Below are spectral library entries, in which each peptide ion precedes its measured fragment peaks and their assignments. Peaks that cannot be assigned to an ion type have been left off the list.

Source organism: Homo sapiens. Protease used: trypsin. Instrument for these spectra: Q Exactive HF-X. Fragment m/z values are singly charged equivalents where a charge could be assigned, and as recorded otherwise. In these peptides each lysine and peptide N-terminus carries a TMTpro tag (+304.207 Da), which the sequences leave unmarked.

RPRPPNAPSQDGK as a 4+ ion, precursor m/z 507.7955
(112.087,604) imm. R-NH3 / (226.164,434) y1++ / (231.162,570) b1++ / (305.214,2247) whole tag / (349.225,484) b3-NH3++ / (367.212,443) y4-H2O++
(451.320,3009) y1 / (461.315,477) b1 / (469.271,420) b10+++ / (605.357,603) y3-H2O / (623.369,2977) y3 / (734.399,820) y4-NH3
(789.429,425) b12++ / (838.459,361) y5 / (918.490,411) y6-NH3 / (994.621,1029) a6 / (1005.591,2209) b6-NH3 / (1022.617,3726) b6
(1065.660,10000) a7 / (1076.629,2745) b7-NH3 / (1093.655,3247) b7 / (1190.708,1789) b8 / (1249.745,2228) a9 / (1259.725,2721) b9-H2O
(1277.740,3423) b9 / (1377.805,2485) a10 / (1405.796,915) b10 / (1503.800,940) b11-NH3 / (1520.825,2338) b11
Confidence in the match: almost certain

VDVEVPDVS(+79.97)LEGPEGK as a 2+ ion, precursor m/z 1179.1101
(213.087,587) int(PD) / (305.214,3332) whole tag / (376.288,1441) a1 / (404.283,2641) b1 / (451.321,4930) y1 / (508.342,2804) y2
(519.310,5456) b2 / (590.384,482) a3 / (618.379,2717) b3 / (719.427,876) a4 / (734.438,2532) y4 / (747.422,10000) b4
(791.460,4948) y5 / (818.497,1117) a5 / (846.490,6853) b5 / (902.493,721) y6-H2O / (920.501,1458) y6 / (1033.589,770) y7
(1058.571,969) b7 / (1102.611,1237) y8-H3PO4 / (1201.677,1974) y9-H3PO4 / (1413.756,5341) y11-H3PO4 / (1468.787,490) b11-H3PO4
Confidence in the match: almost certain

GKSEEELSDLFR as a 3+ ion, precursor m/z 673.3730
(120.081,1560) imm. F / (158.093,930) y1-NH3 / (175.119,6663) y1 / (305.161,1230) y2-NH3 / (305.214,1783) whole tag / (322.188,767) y2
(362.237,783) b1 / (435.272,10000) y3 / (550.300,980) y4 / (634.853,2314) b6++ / (637.330,905) y5 / (750.415,1584) y6
(879.457,1869) y7 / (1008.502,1951) y8 / (1137.543,1113) y9 / (1139.655,1249) b5 / (1224.576,1299) y10 / (1583.842,5723) b9
(2018.107,7226) p
Confidence in the match: almost certain

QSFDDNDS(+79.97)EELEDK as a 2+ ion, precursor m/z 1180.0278
(305.215,5316) whole tag / (405.279,1139) a1 / (433.274,5350) b1 / (451.320,10000) y1 / (520.306,1536) b2 / (566.348,3907) y2
(639.380,645) a3 / (667.374,904) b3 / (695.391,2095) y3 / (782.401,3377) b4 / (808.475,937) y4 / (809.477,973) y4 13C
(897.430,3696) b5 / (937.514,859) y5 / (1011.472,1433) b6 / (1048.545,584) y6-H2O / (1126.501,1886) b7 / (1135.582,1845) y7-H3PO4
(1195.523,768) b8-H3PO4 / (1324.563,1361) b9-H3PO4
Confidence in the match: almost certain